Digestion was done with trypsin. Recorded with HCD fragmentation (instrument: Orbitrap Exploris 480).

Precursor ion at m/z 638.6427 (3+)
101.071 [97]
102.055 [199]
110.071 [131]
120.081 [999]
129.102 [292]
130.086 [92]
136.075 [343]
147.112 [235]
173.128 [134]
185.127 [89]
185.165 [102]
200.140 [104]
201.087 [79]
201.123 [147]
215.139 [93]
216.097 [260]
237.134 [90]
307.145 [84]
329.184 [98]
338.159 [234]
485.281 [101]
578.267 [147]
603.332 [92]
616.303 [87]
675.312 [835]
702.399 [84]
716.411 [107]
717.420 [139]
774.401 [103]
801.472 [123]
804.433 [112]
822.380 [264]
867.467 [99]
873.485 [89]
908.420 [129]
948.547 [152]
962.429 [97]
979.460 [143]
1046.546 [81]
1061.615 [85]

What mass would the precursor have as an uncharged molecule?
1912.906 Da, i.e. (m/z − 1.00728) × 3.

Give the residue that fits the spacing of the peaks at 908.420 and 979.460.
Between the peaks lies a gap of 71.040, matching alanine (A), for which the residue mass is 71.037.

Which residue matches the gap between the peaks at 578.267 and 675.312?
Taking the difference yields 97.045, in agreement with proline (P), residue mass 97.053.

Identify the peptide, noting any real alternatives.
ALM[+15.9949]NLGYEALFPAEAC[+57.0215]K
Posterior probability: 99%
Close rivals: -

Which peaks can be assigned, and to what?
102.055 immonium E, 120.081 immonium F, 129.102 y1-H2O, 130.086 y1-NH3, 136.075 immonium Y, 147.112 y1, 185.127 b2, 201.087 int. EA, 307.145 y2, 338.159 y6 2+, 578.267 y5, 616.303 b6, 675.312 y6, 822.380 y7, 908.420 b8, 962.429 b9-NH3, 979.460 b9

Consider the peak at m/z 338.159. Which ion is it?
The ion at m/z 338.159 is y6 2+, corresponding to the last 6 residues (PAEACK), charge 2+.

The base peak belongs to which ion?
m/z 120.081 is identified as immonium F, representing the immonium ion of phenylalanine.